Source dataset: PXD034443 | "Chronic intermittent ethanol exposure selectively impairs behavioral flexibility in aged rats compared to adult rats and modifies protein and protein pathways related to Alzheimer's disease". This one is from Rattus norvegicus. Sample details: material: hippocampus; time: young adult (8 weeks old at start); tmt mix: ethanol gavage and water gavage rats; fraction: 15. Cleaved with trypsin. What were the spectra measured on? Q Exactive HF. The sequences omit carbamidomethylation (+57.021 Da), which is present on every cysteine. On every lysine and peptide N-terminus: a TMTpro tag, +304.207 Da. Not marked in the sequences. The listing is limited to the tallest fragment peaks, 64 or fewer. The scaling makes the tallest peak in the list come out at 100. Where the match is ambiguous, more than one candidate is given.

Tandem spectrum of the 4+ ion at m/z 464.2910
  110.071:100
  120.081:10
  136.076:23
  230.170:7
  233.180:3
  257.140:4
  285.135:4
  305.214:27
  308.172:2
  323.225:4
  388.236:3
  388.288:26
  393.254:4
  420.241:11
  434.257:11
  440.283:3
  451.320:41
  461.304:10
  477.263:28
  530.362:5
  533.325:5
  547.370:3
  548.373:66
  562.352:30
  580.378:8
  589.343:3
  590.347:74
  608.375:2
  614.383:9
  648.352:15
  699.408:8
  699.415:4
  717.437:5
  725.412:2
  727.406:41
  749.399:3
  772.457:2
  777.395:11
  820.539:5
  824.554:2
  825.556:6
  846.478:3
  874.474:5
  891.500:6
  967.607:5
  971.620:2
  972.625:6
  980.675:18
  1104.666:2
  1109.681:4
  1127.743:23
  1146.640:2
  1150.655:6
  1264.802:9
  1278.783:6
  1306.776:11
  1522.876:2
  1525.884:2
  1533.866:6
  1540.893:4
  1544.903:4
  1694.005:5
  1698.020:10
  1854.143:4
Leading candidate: DGIHFKPK
Match probability: 99%
Next best: none
Mods: only the fixed ones
Molecular formula: C68[13C]21H143N15[15N]6O20
Precursor error: +0.2 ppm
Cleavages seen: 7 of 7
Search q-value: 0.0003
Protein match: Neural cell adhesion molecule L1 (L1cam, Q05695)
Protein positions: 72-79
Fragment ions: 110.07: imm. H; 590.35: b3; 548.37: y2; 451.32: y1; 727.41: b4; 562.35: a3; 477.26: b2; 305.21: cleaved tag; 1127.74: y4; 980.68: y3; 1306.78: b6; 420.24: b1; 120.08: imm. F; 1264.80: y5; 699.41: a4; 580.38: int. FK; 1278.78: a6; 874.47: b5; 530.36: y2-H2O; 717.44: int. HFK; 257.14: int. HF-CO; 1854.14: p; 285.14: int. HF; 846.48: a5; 308.17: int. GIH